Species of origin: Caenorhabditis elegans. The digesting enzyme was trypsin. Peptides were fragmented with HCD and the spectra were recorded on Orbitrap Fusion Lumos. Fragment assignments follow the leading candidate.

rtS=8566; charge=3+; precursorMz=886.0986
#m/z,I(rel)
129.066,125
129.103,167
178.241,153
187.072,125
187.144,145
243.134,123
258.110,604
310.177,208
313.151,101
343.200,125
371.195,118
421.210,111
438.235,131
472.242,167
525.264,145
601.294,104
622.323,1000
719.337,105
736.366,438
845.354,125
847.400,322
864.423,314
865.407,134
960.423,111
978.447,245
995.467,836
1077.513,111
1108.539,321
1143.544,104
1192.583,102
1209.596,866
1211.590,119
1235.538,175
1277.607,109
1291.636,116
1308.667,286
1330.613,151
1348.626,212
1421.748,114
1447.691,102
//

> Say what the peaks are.
129.066 b2, 129.103 y1-H2O, 187.072 internal-GE, 243.134 internal-EL, 258.110 b3, 310.177 y2, 313.151 internal-PSQ, 343.200 a4, 371.195 b4, 421.210 y3-NH3, 438.235 y3, 472.242 b5, 525.264 y4, 622.323 y5, 719.337 y6-NH3, 736.366 y6, 845.354 b8, 847.400 y7-NH3, 864.423 y7, 978.447 y8-NH3, 995.467 y8, 1108.539 y9, 1143.544 y19^2, 1192.583 y10-NH3, 1209.596 y10, 1235.538 b11, 1291.636 y11-NH3, 1308.667 y11, 1330.613 b12-H2O, 1348.626 b12, 1421.748 y12, 1447.691 b13

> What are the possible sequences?
AGELTEEDFDKIVTIMQNPSQYK - 99%

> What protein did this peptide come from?
Small ribosomal subunit protein uS13 (rps-18, O18240), residues 56 to 78.

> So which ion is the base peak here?
The ion at m/z 622.323 is y5, corresponding to the last 5 residues (PSQYK), charge 1+.

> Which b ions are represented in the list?
b2, b3, b4, b5, b8, b11, b12 and b13.